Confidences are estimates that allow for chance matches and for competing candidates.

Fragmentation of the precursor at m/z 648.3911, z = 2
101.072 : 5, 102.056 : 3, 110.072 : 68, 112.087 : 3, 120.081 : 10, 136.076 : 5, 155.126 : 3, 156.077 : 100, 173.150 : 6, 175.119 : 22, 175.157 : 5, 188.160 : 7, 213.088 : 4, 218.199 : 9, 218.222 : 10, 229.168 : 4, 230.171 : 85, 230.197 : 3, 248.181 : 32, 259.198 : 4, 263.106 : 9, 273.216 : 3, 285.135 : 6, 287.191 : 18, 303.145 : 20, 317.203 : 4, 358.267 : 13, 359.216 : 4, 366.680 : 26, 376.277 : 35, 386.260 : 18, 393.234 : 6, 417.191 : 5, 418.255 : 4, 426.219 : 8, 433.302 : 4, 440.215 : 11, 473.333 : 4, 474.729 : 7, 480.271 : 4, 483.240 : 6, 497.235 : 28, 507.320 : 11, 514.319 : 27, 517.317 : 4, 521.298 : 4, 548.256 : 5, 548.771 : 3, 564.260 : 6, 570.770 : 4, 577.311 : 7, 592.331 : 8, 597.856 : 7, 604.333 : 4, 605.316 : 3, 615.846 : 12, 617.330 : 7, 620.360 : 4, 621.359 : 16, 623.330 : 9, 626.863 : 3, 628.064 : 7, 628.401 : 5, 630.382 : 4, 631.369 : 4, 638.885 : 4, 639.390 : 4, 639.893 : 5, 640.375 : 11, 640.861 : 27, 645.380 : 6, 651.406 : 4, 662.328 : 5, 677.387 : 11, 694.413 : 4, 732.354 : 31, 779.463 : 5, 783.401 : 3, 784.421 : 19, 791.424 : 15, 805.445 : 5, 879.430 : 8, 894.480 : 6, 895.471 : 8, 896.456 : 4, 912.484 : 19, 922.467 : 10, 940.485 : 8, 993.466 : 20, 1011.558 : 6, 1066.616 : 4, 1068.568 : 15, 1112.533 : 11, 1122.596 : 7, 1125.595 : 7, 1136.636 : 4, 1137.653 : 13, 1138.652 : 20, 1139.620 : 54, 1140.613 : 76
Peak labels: y1 +K(+229.16) (376.277), y3 +QF (651.406), y4 +Q (779.463), b1 +(+229.16)-S (317.203), b2 +T (418.255), b3 +V (517.317), b4 +Q (645.380), y1-H2O (358.267), precursor-H2O(2+) (639.390), Imm-Q (101.072), Imm-F (120.081), intact tag (230.171), precursor-H2O(2+)+i (639.893)
Interpretation: (+229.16)-STVQQFK(+229.16)
Reliability: 30%
Other possibilities: none of these, probability 70%
Observed mass: 1294.768 Da

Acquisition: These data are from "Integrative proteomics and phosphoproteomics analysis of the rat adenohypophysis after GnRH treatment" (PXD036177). Sample species: Rattus norvegicus. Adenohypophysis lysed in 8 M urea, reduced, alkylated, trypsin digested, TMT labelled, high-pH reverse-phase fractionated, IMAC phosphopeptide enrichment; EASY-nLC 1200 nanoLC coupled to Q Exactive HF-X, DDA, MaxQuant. Sample conditions: material: adenohypophysis; multiplexed conditions: negative control and GnRH (gonadorelin) treated. Protease: trypsin. The technique used to fragment the peptides was HCD.